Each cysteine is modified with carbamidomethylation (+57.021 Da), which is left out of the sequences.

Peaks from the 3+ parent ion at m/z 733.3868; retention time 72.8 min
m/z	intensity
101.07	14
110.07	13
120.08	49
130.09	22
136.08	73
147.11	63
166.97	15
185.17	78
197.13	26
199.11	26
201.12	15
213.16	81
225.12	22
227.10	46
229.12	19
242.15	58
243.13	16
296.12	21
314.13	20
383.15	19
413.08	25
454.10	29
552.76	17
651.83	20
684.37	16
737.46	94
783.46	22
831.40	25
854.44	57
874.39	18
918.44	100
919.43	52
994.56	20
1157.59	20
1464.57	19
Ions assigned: y1 +K = 147.11, y5 = 684.37, y6 +M[+15.9949] = 831.40, y7 +S = 918.44, b2 +VI = 213.16, b7 = 783.46, y1-NH3 = 130.09, y7-CH4SO = 854.44, a2 = 185.17, int. PE-CO = 199.11, int. LS = 201.12, int. LE-H2O = 225.12, int. PE = 227.10, int. LQ = 242.15, int. LE = 243.13, int. ESP-H2O = 296.12, int. ESP = 314.13, immonium Q = 101.07, immonium F = 120.08, immonium Y = 136.08
Match: VILQLESPESALSM[+15.9949]YNFLK
How sure: 90%
Not ruled out: nothing close
Modifications: oxidation on M14; Calculated mass: 2197.1341 Da; Neutral mass: 2197.139 Da; Order not fixed by the main ion series: V1-I2, L3-S7, P8-L12, Y15-L18

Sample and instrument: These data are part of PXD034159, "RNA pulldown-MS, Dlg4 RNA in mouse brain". Derived from Mus musculus. Sample conditions: material: brain lysate; extract: RNA pulldown eluate (biotin elution). Digestion of the proteins employed trypsin. Instrument | Q Exactive HF.